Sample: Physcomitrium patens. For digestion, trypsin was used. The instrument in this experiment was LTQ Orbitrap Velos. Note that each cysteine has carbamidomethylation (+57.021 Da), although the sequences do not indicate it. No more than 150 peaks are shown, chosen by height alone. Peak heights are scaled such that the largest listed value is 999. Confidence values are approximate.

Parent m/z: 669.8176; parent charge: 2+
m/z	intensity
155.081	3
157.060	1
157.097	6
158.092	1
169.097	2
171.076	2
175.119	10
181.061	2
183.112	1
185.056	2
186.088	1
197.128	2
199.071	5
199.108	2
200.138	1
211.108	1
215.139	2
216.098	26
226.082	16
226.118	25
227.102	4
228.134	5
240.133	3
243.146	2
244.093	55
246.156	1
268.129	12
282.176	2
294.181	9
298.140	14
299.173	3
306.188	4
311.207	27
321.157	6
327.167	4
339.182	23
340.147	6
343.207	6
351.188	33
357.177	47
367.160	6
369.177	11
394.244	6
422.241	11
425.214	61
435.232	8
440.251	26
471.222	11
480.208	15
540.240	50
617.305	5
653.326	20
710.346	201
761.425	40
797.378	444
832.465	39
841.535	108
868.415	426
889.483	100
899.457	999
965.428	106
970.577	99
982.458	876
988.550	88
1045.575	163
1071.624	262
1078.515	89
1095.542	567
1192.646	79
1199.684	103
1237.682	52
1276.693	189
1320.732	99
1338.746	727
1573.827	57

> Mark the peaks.
175.119 y1 +R; 425.214 y3 +SY; 540.240 y4 +D; 653.326 y5 +I; 710.346 y6 +G; 797.378 y7 +S; 868.415 y8 +A; 982.458 y9 +N; 1095.542 y10 +L; 244.093 b2 +NE; 357.177 b3 +L; 471.222 b4 +N; 158.092 y1-NH3; 321.157 y2-NH3; 965.428 y9-NH3; 1078.515 y10-NH3; 226.082 b2-H2O; 340.147 b3-NH3; 216.098 a2; 186.088 internal NA; 200.138 internal LN-CO; 228.134 internal LN; 299.173 internal LNA

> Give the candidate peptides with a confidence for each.
NELNASGIDSYR - confident, 99%

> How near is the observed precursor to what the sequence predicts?
The error is -0.4 ppm relative to the theoretical m/z of 669.8179.

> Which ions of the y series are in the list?
y1, y3, y4, y5, y6, y7, y8, y9 and y10.

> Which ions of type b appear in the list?
b2, b3 and b4.

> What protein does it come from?
histone deacetylase (LOC112291695, A0A7I4ANX1), residues 544 to 555.